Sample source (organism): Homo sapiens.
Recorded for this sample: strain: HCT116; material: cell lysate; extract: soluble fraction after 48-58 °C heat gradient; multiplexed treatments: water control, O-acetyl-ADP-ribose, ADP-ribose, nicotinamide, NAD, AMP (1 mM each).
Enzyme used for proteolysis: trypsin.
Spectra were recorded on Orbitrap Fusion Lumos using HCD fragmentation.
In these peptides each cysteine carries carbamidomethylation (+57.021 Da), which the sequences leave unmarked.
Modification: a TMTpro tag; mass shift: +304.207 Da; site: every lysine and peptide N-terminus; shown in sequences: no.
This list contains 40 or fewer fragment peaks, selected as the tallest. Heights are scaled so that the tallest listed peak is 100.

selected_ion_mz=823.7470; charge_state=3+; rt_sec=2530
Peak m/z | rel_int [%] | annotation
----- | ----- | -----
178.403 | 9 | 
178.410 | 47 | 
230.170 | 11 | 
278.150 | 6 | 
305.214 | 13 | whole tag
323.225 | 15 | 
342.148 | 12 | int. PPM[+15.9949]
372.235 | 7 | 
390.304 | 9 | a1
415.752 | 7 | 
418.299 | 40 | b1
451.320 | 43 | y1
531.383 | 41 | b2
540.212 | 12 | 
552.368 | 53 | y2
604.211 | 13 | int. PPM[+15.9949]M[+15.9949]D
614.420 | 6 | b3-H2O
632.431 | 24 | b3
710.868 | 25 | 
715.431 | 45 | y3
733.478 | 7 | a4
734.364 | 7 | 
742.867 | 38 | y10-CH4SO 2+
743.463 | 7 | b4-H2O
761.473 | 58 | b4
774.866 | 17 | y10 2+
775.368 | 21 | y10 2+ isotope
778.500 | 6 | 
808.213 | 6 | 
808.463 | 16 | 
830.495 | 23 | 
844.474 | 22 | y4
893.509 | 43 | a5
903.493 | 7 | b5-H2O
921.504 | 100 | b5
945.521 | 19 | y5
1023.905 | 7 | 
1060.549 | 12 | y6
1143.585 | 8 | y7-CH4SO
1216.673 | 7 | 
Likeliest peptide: LLTECPPM[+15.9949]M[+15.9949]DTEYTK (0.99)
Modified residues: oxidation on M8 and oxidation on M9
Error: +2.3 ppm
Backbone bonds with an ion: 11 of 14
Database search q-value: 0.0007
From protein: Exportin-2 (CSE1L, P55060)
Residues: 849-863
Protein's organism: Homo sapiens